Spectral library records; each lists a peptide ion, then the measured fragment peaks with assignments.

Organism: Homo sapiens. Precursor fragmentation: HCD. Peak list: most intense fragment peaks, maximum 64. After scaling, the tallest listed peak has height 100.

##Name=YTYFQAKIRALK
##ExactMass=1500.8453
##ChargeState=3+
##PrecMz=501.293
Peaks
104.054 : 2
110.072 : 7
116.071 : 2
119.050 : 7
120.081 : 35 <F immonium>
129.103 : 28 <y1-18>
130.087 : 7 <y1-17>
131.082 : 6
136.076 : 100 <Y immonium>
143.118 : 3
147.113 : 10 <y1>
157.134 : 3 <internal AL-28>
159.077 : 5
159.113 : 4
160.043 : 5
165.055 : 4
165.102 : 3
171.113 : 4
173.129 : 10
182.081 : 6
185.129 : 3 <internal AL>
185.165 : 2
192.102 : 30
199.181 : 4
200.103 : 3 <internal QA>
201.123 : 9
202.086 : 4
213.123 : 4
227.176 : 2
235.119 : 2
237.124 : 35 <a2>
244.166 : 5
247.108 : 4 <b2-18>
260.197 : 3 <y2>
265.118 : 14 <b2>
276.134 : 5 <internal FQ>
283.144 : 10 <internal YF-28>
284.162 : 4
300.193 : 2
302.171 : 2
309.181 : 7
311.140 : 4 <internal YF>
439.199 : 3 <internal YFQ>
455.307 : 5
455.798 : 7 <y8-17^2>
464.308 : 6 <y8^2>
487.334 : 4 <y4>
537.844 : 18 <y9^2>
555.327 : 2
600.420 : 8 <y5>
610.864 : 4 <y10-17^2>
617.320 : 3
619.375 : 26 <y10^2>
660.889 : 2 <y11-18^2>
661.391 : 3 <y11-17^2>
669.899 : 22 <y11^2>
674.893 : 3
728.513 : 7 <y6>
729.392 : 3
774.490 : 3
799.552 : 13 <y7>
817.329 : 2
927.611 : 8 <y8>
1074.682 : 4 <y9>
//
Confidence: very strong, 99%

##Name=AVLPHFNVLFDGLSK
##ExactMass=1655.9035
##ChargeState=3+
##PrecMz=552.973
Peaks
110.071 : 2 <H immonium>
120.081 : 4 <F immonium>
129.102 : 2 <y1-18>
143.118 : 55 <a2>
147.112 : 2 <y1>
166.061 : 2
171.112 : 38 <b2>
185.164 : 2
233.164 : 2
234.144 : 6 <y2>
235.118 : 9 <internal PH>
239.174 : 3
284.196 : 6 <b3>
285.133 : 3 <internal HF>
333.675 : 3 <y6^2>
340.695 : 2
348.202 : 2 <internal LPH>
390.214 : 6 <b7^2>
397.239 : 2
404.250 : 11 <y4>
425.750 : 10
439.746 : 3 <b8^2>
482.289 : 4
519.275 : 12 <y5>
567.298 : 2
595.298 : 5 <internal PHFNV>
609.313 : 3
630.325 : 2 <y11-17^2>
638.836 : 65 <y11^2>
643.828 : 4
666.343 : 49 <y6>
678.357 : 4 <y12-18^2>
678.853 : 4 <y12-17^2>
687.362 : 73 <y12^2>
708.380 : 9 <internal PHFNVL>
734.896 : 5 <y13-18^2>
735.400 : 6 <y13-18^2+i>
743.904 : 100 <y13^2>
779.424 : 30 <b7>
793.436 : 9 <y14^2>
850.490 : 2 <a8>
878.488 : 27 <b8>
970.478 : 2
991.565 : 3 <b9>
992.541 : 8 <y9>
1083.553 : 2
1139.613 : 11 <y10>
1276.664 : 3 <y11>
//
Confidence: very strong, 99%

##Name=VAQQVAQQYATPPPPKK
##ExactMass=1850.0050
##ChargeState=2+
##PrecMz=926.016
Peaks
129.103 : 3 <y1-18>
171.114 : 3 <b2>
175.120 : 3
200.105 : 5 <internal AQ>
200.141 : 4 <internal QV-28>
211.108 : 3
216.100 : 3
228.135 : 17 <internal QV>
239.116 : 3
240.099 : 3
257.126 : 14 <internal QQ>
274.189 : 5
299.173 : 18 <b3>
323.210 : 4 <internal PPK>
328.163 : 14 <internal AQQ>
329.184 : 5
339.170 : 5
410.204 : 5 <b4-17>
420.263 : 4 <internal PPPK>
427.235 : 34 <b4>
443.224 : 3
469.321 : 21 <y4>
481.282 : 5
493.284 : 3
508.295 : 3 <b5-18>
509.274 : 10 <b5-17>
517.315 : 5 <internal PPPPK>
526.301 : 16 <b5>
535.324 : 4
566.373 : 22 <y5>
597.343 : 5 <b6>
626.326 : 4
645.413 : 3
663.425 : 100 <y6>
725.397 : 4 <b7>
764.478 : 16 <y7>
768.420 : 4 <y14-17^2>
777.927 : 3
832.458 : 9 <y15-17^2>
832.945 : 3
835.513 : 9 <y8>
840.961 : 12 <y15^2>
853.459 : 9 <b8>
872.939 : 4
876.483 : 8 <y16^2>
894.945 : 20
904.925 : 4
917.497 : 10 <p-17^2>
983.560 : 4
998.571 : 31 <y9>
1035.594 : 8
1090.111 : 5
1090.598 : 11
1109.614 : 4 <y10-17>
1126.631 : 21 <y10>
1171.581 : 4 <b11-17>
1188.622 : 3 <b11>
1237.668 : 9 <y11-17>
1254.691 : 26 <y11>
1308.716 : 5 <y12-17>
1325.736 : 57 <y12>
1424.790 : 15 <y13>
1458.448 : 3
1553.888 : 5
//
Confidence: very strong, 99%